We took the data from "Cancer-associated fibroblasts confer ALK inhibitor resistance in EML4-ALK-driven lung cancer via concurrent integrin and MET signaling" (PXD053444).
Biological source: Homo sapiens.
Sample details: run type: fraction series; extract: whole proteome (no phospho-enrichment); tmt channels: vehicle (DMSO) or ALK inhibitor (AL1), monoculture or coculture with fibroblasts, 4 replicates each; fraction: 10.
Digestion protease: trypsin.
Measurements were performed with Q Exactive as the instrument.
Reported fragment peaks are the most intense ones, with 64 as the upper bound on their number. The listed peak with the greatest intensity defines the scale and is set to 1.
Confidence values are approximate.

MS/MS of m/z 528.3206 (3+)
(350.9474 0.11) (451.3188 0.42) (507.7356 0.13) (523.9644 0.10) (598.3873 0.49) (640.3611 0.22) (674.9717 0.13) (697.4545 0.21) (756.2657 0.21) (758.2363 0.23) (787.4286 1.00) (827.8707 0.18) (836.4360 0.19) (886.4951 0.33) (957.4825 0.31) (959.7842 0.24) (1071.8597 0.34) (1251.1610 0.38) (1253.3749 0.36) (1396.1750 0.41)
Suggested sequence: [TMTpro]-SFTFVVFK[TMTpro], 99%
Modified residues: a TMTpro tag on the N-terminus and a TMTpro tag on K8
Formula: C66[13C]14H121N11[15N]4O17
Error: -1.0 ppm
Share of listed intensity explained: 44%
Backbone bonds with an ion: 5 of 7
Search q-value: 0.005
From protein: Carnitine O-palmitoyltransferase 1, liver isoform (CPT1A, P50416)
Location: 456-463
Taxon: Homo sapiens
Observed mass: 1581.940 Da
Residues the ladder does not order: S1-T3
Interpreted peaks:
(350.9474 0.11)(?) (451.3188 0.42)(y1) (507.7356 0.13)(?) (523.9644 0.10)(?) (598.3873 0.49)(y2) (640.3611 0.22)(b3) (674.9717 0.13)(?) (697.4545 0.21)(y3) (756.2657 0.21)(?) (758.2363 0.23)(?) (787.4286 1.00)(b4) (827.8707 0.18)(?) (836.4360 0.19)(?) (886.4951 0.33)(b5) (957.4825 0.31)(?) (959.7842 0.24)(?) (1071.8597 0.34)(?) (1251.1610 0.38)(?) (1253.3749 0.36)(?) (1396.1750 0.41)(?)